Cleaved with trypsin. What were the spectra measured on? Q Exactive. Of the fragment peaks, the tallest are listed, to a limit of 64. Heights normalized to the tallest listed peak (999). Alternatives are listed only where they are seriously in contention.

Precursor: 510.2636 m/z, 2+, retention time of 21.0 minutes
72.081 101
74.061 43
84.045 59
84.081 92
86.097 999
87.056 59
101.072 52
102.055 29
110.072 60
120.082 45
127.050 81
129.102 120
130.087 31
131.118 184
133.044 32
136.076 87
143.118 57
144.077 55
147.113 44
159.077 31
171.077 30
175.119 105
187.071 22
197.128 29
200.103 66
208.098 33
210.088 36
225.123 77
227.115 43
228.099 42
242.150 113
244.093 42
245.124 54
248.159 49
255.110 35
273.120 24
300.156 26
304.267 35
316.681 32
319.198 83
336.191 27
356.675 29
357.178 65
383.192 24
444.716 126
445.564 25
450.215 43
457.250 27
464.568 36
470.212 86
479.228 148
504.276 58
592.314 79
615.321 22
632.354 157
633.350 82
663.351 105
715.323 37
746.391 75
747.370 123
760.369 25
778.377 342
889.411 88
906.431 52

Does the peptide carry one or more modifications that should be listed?
Yes, it is modified: carbamidomethylation on C6.

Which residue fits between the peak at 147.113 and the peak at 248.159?
The gap equals 101.046 and corresponds to threonine (T), which has a residue mass of 101.048.

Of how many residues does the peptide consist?
The peptide has 9 residues.

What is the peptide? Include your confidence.
IQDALC[+57.0215]ATK, firm

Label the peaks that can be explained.
86.10: immonium L/I | 778.38: y7 | 479.23: y4 | 444.72: y8-H2O++ | 129.10: y1-H2O | 242.15: b2 | 663.35: y6 | 84.08: immonium K-NH3 | 889.41: y8-NH3 | 319.20: y3 | 592.31: y5 | 225.12: b2-NH3 | 357.18: b3 | 84.05: immonium Q-NH3 | 906.43: y8 | 101.07: immonium Q | 248.16: y2 | 147.11: y1 | 74.06: immonium T | 244.09: QD internal | 133.04: immonium C(cam) | 159.08: DA-CO internal | 130.09: y1-NH3 | 300.16: DAL internal | 760.37: y7-H2O | 187.07: DA internal

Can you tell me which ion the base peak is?
The identity of the m/z 86.097 peak is immonium L/I: the immonium ion of leucine or isoleucine.

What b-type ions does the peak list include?
b2 and b3.

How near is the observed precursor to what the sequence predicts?
The m/z calculates to 510.2631, so the error is +0.9 ppm.